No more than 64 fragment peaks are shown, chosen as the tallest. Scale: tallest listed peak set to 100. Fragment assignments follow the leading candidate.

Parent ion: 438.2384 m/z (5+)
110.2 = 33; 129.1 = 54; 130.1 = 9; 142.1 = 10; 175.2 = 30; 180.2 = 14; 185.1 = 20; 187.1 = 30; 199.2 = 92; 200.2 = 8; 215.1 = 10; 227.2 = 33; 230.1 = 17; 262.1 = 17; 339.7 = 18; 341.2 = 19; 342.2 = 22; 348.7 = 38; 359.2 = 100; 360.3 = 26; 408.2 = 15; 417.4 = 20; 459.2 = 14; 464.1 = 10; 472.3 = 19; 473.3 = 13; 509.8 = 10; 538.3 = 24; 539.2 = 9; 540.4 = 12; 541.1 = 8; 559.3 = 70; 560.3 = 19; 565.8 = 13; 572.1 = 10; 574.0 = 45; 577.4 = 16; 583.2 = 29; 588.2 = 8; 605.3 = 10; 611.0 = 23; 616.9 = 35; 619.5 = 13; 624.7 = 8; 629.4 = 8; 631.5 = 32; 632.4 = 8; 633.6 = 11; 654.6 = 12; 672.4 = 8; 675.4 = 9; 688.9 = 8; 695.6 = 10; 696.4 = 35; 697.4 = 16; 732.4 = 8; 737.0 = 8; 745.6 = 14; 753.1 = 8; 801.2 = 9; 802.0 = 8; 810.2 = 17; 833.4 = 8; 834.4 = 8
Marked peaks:
y1 +R: 175.2
y2 +S: 262.1
y3 +P: 359.2
y3++: 180.2
y4 +I: 472.3
y5 +S: 559.3
y6 +H: 696.4
y6++: 348.7
y7 +H: 833.4
y7++: 417.4
y9++ +GQ: 509.8
y10++ +G: 538.3
y11++ +A: 574.0
y12++ +D: 631.5
y13++ +K: 695.6
y14++ +D: 753.1
y15++ +N: 810.2
y17+++ +TK: 616.9
b2 +IL: 227.2
y3-H2O: 341.2
a2: 199.2
y3-NH3 or b6++: 342.2
b8++ or y13+++: 464.1
imm. H: 110.2
y3 isotope: 360.3
y5 isotope: 560.3
y6 isotope: 697.4
Proposed peptide: ILLTKNDKDAGGQHHSIPSR (0.99)
Formula: C93H155N31O30; Mass error: +0.0 ppm; Bond coverage: 16 of 19; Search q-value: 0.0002; Residues whose order the peaks leave open: T4-K5, G12-Q13

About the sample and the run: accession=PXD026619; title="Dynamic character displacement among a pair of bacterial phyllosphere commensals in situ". Species in the dataset: Rhizobium sp. Leaf68 and Sphingomonas sp. Leaf257. Protease: trypsin. Peptides were fragmented with HCD and the spectra were recorded on Orbitrap Fusion. Fragment tolerance: 0.5 m/z.